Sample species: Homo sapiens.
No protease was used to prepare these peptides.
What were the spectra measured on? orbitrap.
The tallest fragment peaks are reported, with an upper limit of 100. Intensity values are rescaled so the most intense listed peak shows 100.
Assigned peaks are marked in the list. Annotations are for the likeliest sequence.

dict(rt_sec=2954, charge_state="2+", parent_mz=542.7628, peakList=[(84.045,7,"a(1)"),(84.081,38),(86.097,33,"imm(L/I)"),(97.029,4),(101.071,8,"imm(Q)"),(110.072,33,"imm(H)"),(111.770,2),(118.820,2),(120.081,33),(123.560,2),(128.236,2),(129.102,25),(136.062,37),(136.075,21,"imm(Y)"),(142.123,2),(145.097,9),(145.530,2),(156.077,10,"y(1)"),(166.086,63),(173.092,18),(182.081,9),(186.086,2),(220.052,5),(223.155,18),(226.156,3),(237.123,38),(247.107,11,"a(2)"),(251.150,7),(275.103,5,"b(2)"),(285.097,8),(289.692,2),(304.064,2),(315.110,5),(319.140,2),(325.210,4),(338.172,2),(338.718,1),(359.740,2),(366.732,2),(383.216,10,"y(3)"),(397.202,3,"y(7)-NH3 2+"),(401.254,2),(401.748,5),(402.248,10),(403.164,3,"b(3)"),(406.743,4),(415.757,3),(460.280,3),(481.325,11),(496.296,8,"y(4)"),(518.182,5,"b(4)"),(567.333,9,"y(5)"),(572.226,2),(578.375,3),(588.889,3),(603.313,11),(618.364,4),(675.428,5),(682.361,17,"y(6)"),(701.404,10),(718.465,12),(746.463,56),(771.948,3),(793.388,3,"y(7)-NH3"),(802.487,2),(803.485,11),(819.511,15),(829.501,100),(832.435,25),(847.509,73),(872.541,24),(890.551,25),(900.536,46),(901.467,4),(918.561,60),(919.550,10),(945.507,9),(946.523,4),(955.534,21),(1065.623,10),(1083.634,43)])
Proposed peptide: [Gln->pyro-Glu]-QYQDAIRAH (prob. 99%)
Modifications: cyclisation to pyroglutamate on the N-terminus | Chemical formula: C47H69N15O15 | Share of listed intensity explained: 16% | Bond coverage: 6 of 8 | Residues the ladder does not order: Q1-Y2, R7-A8
Another precursor seems to contribute: KPRVPPATAF/2 at m/z 542.32, with y(1) 166.086, b(2) 226.156, y(2) 237.123, y(3) 338.172, b(4) 481.325, b(5) 578.375, y(6) 603.313, b(6) 675.428, b(7) 746.463, b(8) 847.509, y(9) 955.534